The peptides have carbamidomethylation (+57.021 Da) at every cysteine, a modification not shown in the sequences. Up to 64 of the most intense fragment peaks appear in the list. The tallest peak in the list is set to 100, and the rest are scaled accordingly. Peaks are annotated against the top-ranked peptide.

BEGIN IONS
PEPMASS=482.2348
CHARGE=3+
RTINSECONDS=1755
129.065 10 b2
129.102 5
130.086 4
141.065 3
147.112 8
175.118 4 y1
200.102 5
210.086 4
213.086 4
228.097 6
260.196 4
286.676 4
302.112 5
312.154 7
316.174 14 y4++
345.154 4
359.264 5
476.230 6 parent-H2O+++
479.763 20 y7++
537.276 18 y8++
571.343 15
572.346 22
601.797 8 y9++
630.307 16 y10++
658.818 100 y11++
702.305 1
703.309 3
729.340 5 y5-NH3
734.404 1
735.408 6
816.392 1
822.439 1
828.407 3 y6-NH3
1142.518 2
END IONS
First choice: GAGGEDLVDRWNR [0.99]
PTMs: none
Chemical formula: C60H93N21O21
Monoisotopic mass: 1443.6855 Da
Matched intensity: 63%

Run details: The specimen is from Mycolicibacterium smegmatis. Sample details: material: cells; genotype: ApeB-FLAG; treatment: anhydrotetracycline induction; dose: 10 ng/mL anhydrotetracycline; time: stationary phase (24 h); medium: Middlebrook 7H9 with 0.2% glycerol and 0.05% Tween 80; extract: anti-FLAG immunoprecipitation eluate. For digestion, trypsin was used. The spectra come from Orbitrap Fusion Lumos, and fragmentation was by HCD.